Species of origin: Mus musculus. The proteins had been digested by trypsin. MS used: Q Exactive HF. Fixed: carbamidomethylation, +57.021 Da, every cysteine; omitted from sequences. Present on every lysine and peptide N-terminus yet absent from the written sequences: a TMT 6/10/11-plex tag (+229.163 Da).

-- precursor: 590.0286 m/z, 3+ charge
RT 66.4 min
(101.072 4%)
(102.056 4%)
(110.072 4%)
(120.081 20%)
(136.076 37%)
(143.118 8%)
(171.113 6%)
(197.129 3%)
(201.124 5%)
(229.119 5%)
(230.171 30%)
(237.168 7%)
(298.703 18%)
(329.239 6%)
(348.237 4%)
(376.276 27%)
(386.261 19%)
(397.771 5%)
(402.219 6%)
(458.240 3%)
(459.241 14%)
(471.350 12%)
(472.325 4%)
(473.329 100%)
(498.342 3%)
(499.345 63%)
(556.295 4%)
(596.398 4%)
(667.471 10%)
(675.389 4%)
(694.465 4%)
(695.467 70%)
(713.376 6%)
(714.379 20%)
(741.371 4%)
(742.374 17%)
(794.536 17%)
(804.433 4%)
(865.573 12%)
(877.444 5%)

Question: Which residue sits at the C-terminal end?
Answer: Lysine, K.

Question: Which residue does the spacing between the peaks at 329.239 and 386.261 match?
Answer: Delta = 57.022; match: glycine (G) (residue mass 57.021).

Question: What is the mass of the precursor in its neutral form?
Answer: Computed: 1767.064 Da. Method: (m/z − 1.00728) × 3.

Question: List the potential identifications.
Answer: VGIPVVAVESDPK
Chance of being right: 0.99

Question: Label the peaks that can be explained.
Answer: [(102.056, "imm(E)"), (143.118, "internal GI-CO"), (171.113, "internal GI"), (197.129, "internal PV"), (201.124, "internal VE-CO"), (229.119, "internal VE"), (230.171, "tag ion"), (237.168, "y2²⁺"), (329.239, "b1"), (376.276, "y1"), (386.261, "b2"), (471.350, "a3"), (473.329, "y2"), (499.345, "b3"), (596.398, "b4"), (667.471, "a5"), (675.389, "y4"), (695.467, "b5"), (794.536, "b6"), (804.433, "y5"), (865.573, "b7")]

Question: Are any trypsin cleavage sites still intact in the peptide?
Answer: No site was missed.

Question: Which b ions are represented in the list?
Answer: b1, b2, b3, b4, b5, b6 and b7.

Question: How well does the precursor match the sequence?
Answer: theoretical_mz=590.0255; error=+5.2 ppm.